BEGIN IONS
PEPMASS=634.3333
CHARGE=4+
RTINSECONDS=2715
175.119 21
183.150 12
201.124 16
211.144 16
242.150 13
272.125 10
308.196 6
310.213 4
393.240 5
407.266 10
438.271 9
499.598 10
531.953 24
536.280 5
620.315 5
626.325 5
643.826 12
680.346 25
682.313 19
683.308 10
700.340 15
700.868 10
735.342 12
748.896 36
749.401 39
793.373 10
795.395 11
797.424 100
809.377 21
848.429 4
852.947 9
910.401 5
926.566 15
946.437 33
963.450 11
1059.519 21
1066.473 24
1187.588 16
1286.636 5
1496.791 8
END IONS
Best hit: GTGNEVAALQPPLVQLHEGSPYTR
Assignment confidence: fairly confident, 90%
Close rivals: nothing close
Mods: none
Calculated mass: 2533.2925 Da
Intensity explained: 79%
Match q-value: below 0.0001
Protein: Collagen alpha-1(XVIII) chain (Col18a1, P39061)
Location: 1515-1538
Order not shown by the fragments: G1-A8, L9-Q10, P12-L13, G19-S20, P21-T23
Assignments: 175.119 y1+ | 183.150 PL-CO internal | 211.144 PL internal | 242.150 LQ internal | 308.196 PPL internal | 310.213 PLV internal | 407.266 PPLV internal | 438.271 PLVQ internal | 499.598 y13+++ | 531.953 y14+++ | 536.280 y4+ | 643.826 y11++ | 680.346 y6+ | 682.313 b8-H2O+ | 683.308 b8-NH3+ | 700.340 b8+ | 748.896 y13++ | 749.401 y13++ isotope | 795.395 b9-H2O+ | 797.424 y14++ | 809.377 y7+ | 852.947 y15-NH3++ | 946.437 y8+ | 1059.519 y9+ | 1187.588 y10+ | 1286.636 y11+ | 1496.791 y13+

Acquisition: Organism: Mus musculus. Peptides were produced with trypsin as the protease. The instrument was Q Exactive.